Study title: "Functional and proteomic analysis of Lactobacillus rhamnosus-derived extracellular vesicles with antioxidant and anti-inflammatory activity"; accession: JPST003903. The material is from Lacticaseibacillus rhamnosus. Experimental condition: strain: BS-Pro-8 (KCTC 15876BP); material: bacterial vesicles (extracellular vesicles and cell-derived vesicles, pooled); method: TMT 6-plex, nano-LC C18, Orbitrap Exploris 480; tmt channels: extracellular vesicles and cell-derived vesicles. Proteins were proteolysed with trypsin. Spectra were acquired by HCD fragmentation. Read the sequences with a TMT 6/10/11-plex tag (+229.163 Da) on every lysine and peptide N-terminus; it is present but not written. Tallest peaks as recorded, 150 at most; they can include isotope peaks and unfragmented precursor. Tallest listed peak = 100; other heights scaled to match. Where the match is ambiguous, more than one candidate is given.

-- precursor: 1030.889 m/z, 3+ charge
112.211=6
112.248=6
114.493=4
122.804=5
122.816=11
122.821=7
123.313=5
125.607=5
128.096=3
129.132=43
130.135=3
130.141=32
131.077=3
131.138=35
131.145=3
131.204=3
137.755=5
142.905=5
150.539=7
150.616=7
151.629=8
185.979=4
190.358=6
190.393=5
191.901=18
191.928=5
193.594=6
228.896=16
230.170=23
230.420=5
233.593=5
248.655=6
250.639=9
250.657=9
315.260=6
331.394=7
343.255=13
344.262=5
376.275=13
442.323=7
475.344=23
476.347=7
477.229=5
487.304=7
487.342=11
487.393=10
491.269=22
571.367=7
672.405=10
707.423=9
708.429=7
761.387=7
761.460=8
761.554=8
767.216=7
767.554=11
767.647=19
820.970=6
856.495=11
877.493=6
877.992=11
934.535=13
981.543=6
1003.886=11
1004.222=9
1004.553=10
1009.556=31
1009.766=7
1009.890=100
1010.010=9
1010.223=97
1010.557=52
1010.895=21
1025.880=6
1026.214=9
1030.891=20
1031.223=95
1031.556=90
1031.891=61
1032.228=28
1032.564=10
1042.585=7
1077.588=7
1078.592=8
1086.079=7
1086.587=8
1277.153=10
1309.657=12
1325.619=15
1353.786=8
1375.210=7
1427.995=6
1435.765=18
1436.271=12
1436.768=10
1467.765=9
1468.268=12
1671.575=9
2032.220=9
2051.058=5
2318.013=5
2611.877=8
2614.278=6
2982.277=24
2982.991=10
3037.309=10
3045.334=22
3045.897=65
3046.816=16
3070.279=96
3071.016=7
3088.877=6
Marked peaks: 376.275 y1+ +K, 475.344 y2+ +V, 343.255 b1+ +I, 442.323 b2+ +V, 571.367 b3+ +E, 856.495 b6+ +VAD, 707.423 b9++ +EKA, 877.493 b12++ +PEN, 1077.588 b16++, 315.260 a1+, 1009.556 p-CH4SO+++, 1030.891 p+++, 230.170 tag ion, 129.132 reporter ion, 130.135 reporter ion, 130.141 reporter ion, 131.138 reporter ion, 131.145 reporter ion, 476.347 y2+ isotope, 877.992 b12++ isotope, 1009.890 p-CH4SO+++ isotope, 1010.223 p-CH4SO+++ 2nd isotope, 1010.557 p-CH4SO+++ 3rd isotope
Suggested sequence: IVEVADEKAPENLSEAEM[+15.9949]ADVK
Posterior probability: 90%
Bonds covered: 9 of 21; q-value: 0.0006; Protein: Ribosomal RNA large subunit methyltransferase H (rlmH, A0A5P5ZGJ6); Protein's organism: Lacticaseibacillus rhamnosus; Measured neutral mass: 3089.645 Da; Residues the ladder does not order: V4-D6, E7-A9, P10-N12, L13-A16, E17-D20